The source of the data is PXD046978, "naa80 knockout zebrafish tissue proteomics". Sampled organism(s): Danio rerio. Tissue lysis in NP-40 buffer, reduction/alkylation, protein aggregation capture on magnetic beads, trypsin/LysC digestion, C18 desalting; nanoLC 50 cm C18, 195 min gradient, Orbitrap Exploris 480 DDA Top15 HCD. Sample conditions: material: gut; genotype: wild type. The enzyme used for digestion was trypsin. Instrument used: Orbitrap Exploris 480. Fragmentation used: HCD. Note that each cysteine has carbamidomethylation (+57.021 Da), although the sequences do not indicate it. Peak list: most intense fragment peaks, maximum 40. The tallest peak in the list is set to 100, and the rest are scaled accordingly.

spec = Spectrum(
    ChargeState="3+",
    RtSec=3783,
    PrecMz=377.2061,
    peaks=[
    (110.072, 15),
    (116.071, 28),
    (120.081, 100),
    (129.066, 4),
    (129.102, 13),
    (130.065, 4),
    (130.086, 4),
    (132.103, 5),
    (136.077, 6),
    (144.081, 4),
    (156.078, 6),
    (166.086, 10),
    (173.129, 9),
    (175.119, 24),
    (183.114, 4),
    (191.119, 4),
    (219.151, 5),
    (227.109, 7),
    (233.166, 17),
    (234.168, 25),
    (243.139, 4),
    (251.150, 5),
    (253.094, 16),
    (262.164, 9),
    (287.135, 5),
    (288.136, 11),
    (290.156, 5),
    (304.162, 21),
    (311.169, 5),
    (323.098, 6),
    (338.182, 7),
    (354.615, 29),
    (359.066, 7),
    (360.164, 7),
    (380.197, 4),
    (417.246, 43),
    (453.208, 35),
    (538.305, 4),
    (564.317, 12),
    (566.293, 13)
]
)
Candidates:
1. SIHDIFLER (near certain, 99%)
Modifications: none | Monoisotopic mass: 1128.5928 Da | Explained intensity: 58% | Bond coverage: 6 of 8 | Taxon: Danio rerio | Order not shown by the fragments: S1-H3
Annotated peaks: immonium H (110.072), immonium F (120.081), a2 (173.129), y1 (175.119), b2-18 (183.114), b4(2+) (227.109), internal-IH (251.150), internal-HD (253.094), y2-17 (287.135), y2 (304.162), b3 (338.182), y3 (417.246), b4 (453.208), y4 (564.317), b5 (566.293)